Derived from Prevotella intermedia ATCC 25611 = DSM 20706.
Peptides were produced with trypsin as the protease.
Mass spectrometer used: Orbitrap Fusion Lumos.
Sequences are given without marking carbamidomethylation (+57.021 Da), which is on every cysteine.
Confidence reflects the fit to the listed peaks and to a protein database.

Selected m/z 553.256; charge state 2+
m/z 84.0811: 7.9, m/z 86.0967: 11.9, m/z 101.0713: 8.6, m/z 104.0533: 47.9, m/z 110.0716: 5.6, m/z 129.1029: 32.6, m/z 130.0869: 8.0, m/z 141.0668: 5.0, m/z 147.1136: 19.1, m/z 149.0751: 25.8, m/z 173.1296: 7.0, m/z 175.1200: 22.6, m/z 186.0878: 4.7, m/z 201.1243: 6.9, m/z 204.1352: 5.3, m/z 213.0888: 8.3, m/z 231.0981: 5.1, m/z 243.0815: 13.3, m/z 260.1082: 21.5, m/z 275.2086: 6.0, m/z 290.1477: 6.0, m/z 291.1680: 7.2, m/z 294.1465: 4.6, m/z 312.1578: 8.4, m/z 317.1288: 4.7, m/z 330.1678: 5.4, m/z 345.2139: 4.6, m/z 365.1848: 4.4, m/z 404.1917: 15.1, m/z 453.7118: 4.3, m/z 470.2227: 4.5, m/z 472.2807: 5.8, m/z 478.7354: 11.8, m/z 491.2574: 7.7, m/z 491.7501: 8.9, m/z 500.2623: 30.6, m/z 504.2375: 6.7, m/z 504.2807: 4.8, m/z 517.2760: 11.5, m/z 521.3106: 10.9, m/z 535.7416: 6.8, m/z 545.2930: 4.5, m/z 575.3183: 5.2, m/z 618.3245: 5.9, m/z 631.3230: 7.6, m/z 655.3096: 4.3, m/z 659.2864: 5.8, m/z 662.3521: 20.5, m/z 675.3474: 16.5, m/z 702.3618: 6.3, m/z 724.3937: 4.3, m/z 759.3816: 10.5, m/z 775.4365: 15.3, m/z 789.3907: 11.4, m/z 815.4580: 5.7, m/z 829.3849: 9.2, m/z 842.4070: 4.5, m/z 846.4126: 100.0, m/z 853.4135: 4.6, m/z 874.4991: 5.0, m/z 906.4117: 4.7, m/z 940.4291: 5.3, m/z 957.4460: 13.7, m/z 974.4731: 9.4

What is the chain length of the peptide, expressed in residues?
The peptide has 10 residues.

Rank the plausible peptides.
MQGNGTINDR
How sure: 0.99
Not ruled out: none

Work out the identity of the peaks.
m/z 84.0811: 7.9 [unknown], m/z 86.0967: 11.9 [Imm-L/I], m/z 101.0713: 8.6 [Imm-Q], m/z 104.0533: 47.9 [Imm-M], m/z 110.0716: 5.6 [unknown], m/z 129.1029: 32.6 [unknown], m/z 130.0869: 8.0 [unknown], m/z 141.0668: 5.0 [unknown], m/z 147.1136: 19.1 [unknown], m/z 149.0751: 25.8 [unknown], m/z 173.1296: 7.0 [unknown], m/z 175.1200: 22.6 [y1], m/z 186.0878: 4.7 [internal QG], m/z 201.1243: 6.9 [unknown], m/z 204.1352: 5.3 [unknown], m/z 213.0888: 8.3 [unknown], m/z 231.0981: 5.1 [unknown], m/z 243.0815: 13.3 [b2-NH3], m/z 260.1082: 21.5 [b2], m/z 275.2086: 6.0 [unknown], m/z 290.1477: 6.0 [y2], m/z 291.1680: 7.2 [unknown], m/z 294.1465: 4.6 [unknown], m/z 312.1578: 8.4 [unknown], m/z 317.1288: 4.7 [b3], m/z 330.1678: 5.4 [unknown], m/z 345.2139: 4.6 [unknown], m/z 365.1848: 4.4 [unknown], m/z 404.1917: 15.1 [y3], m/z 453.7118: 4.3 [unknown], m/z 470.2227: 4.5 [unknown], m/z 472.2807: 5.8 [unknown], m/z 478.7354: 11.8 [y9-H2O^2], m/z 491.2574: 7.7 [unknown], m/z 491.7501: 8.9 [unknown], m/z 500.2623: 30.6 [unknown], m/z 504.2375: 6.7 [unknown], m/z 504.2807: 4.8 [unknown], m/z 517.2760: 11.5 [y4], m/z 521.3106: 10.9 [unknown], m/z 535.7416: 6.8 [unknown], m/z 545.2930: 4.5 [unknown], m/z 575.3183: 5.2 [unknown], m/z 618.3245: 5.9 [y5], m/z 631.3230: 7.6 [unknown], m/z 655.3096: 4.3 [unknown], m/z 659.2864: 5.8 [unknown], m/z 662.3521: 20.5 [unknown], m/z 675.3474: 16.5 [y6], m/z 702.3618: 6.3 [unknown], m/z 724.3937: 4.3 [unknown], m/z 759.3816: 10.5 [unknown], m/z 775.4365: 15.3 [unknown], m/z 789.3907: 11.4 [y7], m/z 815.4580: 5.7 [unknown], m/z 829.3849: 9.2 [y8-NH3], m/z 842.4070: 4.5 [unknown], m/z 846.4126: 100.0 [y8], m/z 853.4135: 4.6 [unknown], m/z 874.4991: 5.0 [unknown], m/z 906.4117: 4.7 [unknown], m/z 940.4291: 5.3 [unknown], m/z 957.4460: 13.7 [y9-NH3], m/z 974.4731: 9.4 [y9]

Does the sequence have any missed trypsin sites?
There are none.

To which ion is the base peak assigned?
At m/z 846.4126 the ion is y8, which denotes the last 8 residues (GNGTINDR), charge 1+.

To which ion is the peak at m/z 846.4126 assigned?
The peak at m/z 846.4126 is the ion y8, which here means the last 8 residues (GNGTINDR), charge 1+.